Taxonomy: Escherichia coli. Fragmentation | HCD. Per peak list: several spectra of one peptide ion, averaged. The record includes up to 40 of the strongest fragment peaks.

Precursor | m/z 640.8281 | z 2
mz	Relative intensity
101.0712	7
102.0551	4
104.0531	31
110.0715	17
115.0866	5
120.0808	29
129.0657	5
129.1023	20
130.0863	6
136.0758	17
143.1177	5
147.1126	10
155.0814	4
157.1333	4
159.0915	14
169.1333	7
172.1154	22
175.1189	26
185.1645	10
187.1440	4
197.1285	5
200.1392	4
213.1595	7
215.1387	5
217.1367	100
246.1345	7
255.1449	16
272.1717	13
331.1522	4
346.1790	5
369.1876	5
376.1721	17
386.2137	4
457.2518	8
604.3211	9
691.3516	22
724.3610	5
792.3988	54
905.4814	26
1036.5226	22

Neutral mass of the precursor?
M = (m/z − 1.00728) × 2 = 1279.642 Da.

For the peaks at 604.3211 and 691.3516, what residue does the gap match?
The peaks are 87.0305 apart, matching serine (S) with residue mass 87.0320.

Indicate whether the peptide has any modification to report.
The answer is no.

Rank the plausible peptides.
{"MLMITSFANPR": "99%"}

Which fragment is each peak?
104.05,imm(M)
120.08,imm(F)
175.12,y1
187.14,IT-CO internal
197.13,IT-H2O internal
215.14,IT internal
217.14,a2
255.14,y2-NH3
272.17,y2
346.18,y6²⁺
369.19,y3-NH3
376.17,b3
386.21,y3
457.25,y4
604.32,y5
691.35,y6
792.40,y7
905.48,y8
1036.52,y9

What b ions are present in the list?
b3.

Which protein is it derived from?
Rhomboid protease GlpG (glpG, P09391), residues 1 to 11.

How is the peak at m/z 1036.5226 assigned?
The peak at m/z 1036.5226 is the ion y9, which here means the last 9 residues (MITSFANPR), charge 1+.

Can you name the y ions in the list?
y1, y2, y3, y4, y5, y6, y7, y8 and y9.